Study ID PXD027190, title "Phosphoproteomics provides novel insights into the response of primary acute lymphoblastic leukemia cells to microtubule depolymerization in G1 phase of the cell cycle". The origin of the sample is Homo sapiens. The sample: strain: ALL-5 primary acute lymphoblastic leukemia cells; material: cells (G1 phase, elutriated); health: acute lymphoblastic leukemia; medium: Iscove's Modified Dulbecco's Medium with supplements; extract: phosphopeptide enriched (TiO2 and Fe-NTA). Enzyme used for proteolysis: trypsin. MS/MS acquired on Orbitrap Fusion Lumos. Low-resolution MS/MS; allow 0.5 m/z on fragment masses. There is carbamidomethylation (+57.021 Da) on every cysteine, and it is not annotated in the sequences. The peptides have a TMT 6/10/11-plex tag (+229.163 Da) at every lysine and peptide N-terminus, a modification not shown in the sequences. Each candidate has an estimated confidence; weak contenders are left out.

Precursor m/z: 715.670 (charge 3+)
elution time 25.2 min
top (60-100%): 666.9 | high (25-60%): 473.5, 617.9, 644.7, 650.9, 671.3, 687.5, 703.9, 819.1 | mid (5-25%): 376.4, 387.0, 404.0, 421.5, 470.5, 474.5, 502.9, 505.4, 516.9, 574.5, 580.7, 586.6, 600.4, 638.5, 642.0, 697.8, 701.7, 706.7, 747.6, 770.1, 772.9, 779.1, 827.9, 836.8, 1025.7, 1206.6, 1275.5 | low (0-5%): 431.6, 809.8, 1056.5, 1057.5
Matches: {"YS(ph)PTSPTYS(ph)PTTPK": "55%", "YSPTS(ph)PTYS(ph)PTTPK": "35%"}
The fragments leave the site open.
Protein: DNA-directed RNA polymerase II subunit RPB1 (POLR2A, P24928) | Residues: 1874-1887 | Species: Homo sapiens
Identified fragments, taking the likeliest candidate: y1 = 376.4 | y5^2+ = 387.0 | y6-H3PO4^2+ = 421.5 | y6^2+ = 470.5 | y2 = 473.5 | y2 isotope = 474.5 | y7-H3PO4^2+ = 502.9 | y3 = 574.5 | b9-H3PO4^2+ = 638.5 | y9-H2O^2+ = 642.0 | y9^2+ = 650.9 | b9^2+ = 687.5 | b5-H3PO4 = 747.6 | b12-H2O^2+ or y13-H3PO4^2+ = 827.9 | b7-H2O = 1025.7 | b8 = 1206.6 | b9-H3PO4 = 1275.5